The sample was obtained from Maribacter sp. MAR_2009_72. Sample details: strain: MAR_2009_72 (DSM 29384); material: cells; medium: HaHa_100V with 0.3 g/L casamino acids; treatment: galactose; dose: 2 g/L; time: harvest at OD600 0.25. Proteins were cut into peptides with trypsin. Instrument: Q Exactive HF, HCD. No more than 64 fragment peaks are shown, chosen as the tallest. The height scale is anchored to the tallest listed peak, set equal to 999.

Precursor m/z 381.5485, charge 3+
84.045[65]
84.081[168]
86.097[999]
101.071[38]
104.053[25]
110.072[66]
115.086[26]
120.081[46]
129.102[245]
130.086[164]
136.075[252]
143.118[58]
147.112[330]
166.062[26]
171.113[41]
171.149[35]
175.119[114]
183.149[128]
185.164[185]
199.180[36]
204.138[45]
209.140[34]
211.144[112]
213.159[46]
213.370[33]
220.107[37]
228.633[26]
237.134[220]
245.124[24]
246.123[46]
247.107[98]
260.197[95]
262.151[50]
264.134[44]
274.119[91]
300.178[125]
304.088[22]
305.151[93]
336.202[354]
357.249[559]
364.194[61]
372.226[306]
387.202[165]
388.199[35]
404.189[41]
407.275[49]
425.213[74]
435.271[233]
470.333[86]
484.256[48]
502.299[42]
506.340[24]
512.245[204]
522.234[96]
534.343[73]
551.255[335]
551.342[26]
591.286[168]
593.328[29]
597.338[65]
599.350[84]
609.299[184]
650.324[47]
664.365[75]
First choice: VHVVVPSYSR
ID confidence: 0.99
Runners-up: none close
Modified residues: none
Theoretical neutral mass: 1141.6244 Da
Intensity explained: 29%
Bond coverage: 8 of 9
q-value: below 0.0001
Neutral mass: 1141.624 Da
Order not fixed by the main ion series: V1-H2
Peaks accounted for:
336.20  b3
136.08  Imm-Y
435.27  b4
237.13  b2
512.25  y4
609.30  y5
591.29  y5-H2O
175.12  y1
305.15  y5(2+)
425.21  y3
534.34  b5
110.07  Imm-H
262.15  y2
407.28  a4
209.14  a2
245.12  y2-NH3
506.34  a5